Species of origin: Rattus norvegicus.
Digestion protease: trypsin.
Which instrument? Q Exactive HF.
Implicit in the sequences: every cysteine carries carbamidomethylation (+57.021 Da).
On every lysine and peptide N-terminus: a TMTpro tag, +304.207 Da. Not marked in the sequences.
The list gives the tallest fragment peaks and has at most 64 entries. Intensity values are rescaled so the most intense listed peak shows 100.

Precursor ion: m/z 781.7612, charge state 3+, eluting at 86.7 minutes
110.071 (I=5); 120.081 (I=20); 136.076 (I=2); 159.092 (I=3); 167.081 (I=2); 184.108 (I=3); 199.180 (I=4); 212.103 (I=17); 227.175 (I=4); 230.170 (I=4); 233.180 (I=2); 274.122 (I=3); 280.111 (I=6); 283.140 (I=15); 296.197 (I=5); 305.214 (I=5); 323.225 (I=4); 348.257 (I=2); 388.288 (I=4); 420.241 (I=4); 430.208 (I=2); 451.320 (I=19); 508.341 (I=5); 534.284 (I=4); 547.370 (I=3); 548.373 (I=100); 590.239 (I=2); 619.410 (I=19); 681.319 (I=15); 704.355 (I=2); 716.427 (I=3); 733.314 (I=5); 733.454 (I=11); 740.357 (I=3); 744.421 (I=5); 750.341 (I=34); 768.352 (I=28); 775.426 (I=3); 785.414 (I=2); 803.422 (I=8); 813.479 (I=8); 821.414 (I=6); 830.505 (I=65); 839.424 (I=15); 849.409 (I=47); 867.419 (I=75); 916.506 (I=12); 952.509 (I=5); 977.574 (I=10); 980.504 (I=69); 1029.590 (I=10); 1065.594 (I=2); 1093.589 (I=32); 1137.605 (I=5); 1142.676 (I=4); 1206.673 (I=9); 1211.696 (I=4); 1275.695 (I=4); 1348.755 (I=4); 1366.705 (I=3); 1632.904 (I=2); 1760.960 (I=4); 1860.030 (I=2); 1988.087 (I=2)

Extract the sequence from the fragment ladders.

Neutral mass 2342.262 Da (precursor m/z 781.7612, 3+).

y ladder, starting at 19.018 for water plus a proton, read from the C-terminus:
y1 451.320: +432.302 = K(+304.21)
y2 548.373: +97.053 = P
y3 619.410: +71.037 = A
y4 733.454: +114.044 = N
y5 830.505: +97.051 = P
y6 977.574: +147.069 = F
y7 1137.605: +160.031 = C(+57.02)
Between the last y ion and the whole peptide (MH+): 1205.66 = a stretch that the mass alone does not identify

Here is the b series, read from the N-terminus and starting from a proton (1.007):
b1 420.241: +419.234 = D with the terminal +304.21
b2 534.284: +114.043 = N
b3 681.319: +147.035 = M(+15.99)
b4 768.352: +87.033 = S
b5 867.419: +99.067 = V
b6 980.504: +113.085 = L/I
b7 1093.589: +113.085 = L/I
b8 1206.673: +113.084 = L/I
b9 1366.705: +160.032 = C(+57.02)

matched_peptide = DNM[+15.9949]SVILICFPNAPK; calculated_mass = 2342.262 Da. These steps cannot tell L from I.

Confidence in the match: confident
What each peak is:
y1 451.320
y2 548.373
y3 619.410
y4 733.454
y5 830.505
y6 977.574
y7 1137.605
b1 420.241
b2 534.284
b3 681.319
b4 768.352
b5 867.419
b6 980.504
b7 1093.589
b8 1206.673
b9 1366.705
y4-17 716.427
y5-17 813.479
y14-64 1860.030
b4-64 704.355
b4-18 750.341
b5-64 803.422
b5-18 849.409
b6-64 916.506
b7-64 1029.590
b8-64 1142.676
a4 740.357
a5 839.424
a6 952.509
a7 1065.594
int(PN-28) 184.108
int(IL-28) 199.180
int(PN) 212.103
int(IL) 227.175
int(IC) 274.122
int(PNA) 283.140
int(FPNA) 430.208
imm F 120.081
tag ion 305.214